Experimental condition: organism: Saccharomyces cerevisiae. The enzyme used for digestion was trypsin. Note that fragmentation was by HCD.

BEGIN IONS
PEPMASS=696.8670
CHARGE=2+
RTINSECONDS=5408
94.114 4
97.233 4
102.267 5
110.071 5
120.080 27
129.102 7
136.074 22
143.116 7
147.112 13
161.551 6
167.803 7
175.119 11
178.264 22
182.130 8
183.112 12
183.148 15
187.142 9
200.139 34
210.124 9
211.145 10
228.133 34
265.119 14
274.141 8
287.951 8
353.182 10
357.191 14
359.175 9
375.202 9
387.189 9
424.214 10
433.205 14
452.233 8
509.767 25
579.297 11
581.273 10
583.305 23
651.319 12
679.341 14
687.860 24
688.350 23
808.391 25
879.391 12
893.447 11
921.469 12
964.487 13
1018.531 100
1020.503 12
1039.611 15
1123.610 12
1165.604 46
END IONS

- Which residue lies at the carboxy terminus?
  R, arginine.

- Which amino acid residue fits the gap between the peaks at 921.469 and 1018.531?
  Gap 97.062: proline (P), residue mass 97.053.

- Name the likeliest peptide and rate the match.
  QVFPLTQEFQR (very strong)

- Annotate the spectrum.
  120.080 immonium F, 175.119 y1, 183.148 PL-CO internal, 200.139 a2, 210.124 b2-H2O, 211.145 PL internal, 228.133 b2, 357.191 b3-H2O, 375.202 b3, 452.233 y7-H2O^2, 509.767 y8^2, 579.297 y4, 583.305 y9^2, 687.860 parent-H2O^2, 688.350 parent-NH3^2, 808.391 y6, 921.469 y7, 1018.531 y8, 1165.604 y9

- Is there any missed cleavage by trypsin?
  No missed cleavages.

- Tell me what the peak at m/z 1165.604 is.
  The peak at m/z 1165.604 comes from y9, that is, the last 9 residues (FPLTQEFQR), charge 1+.

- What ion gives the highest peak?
  m/z: 1018.531 | Ion: y8 | Description: the last 8 residues (PLTQEFQR), charge 1+

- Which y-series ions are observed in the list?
  y1, y4, y6, y7, y8 and y9.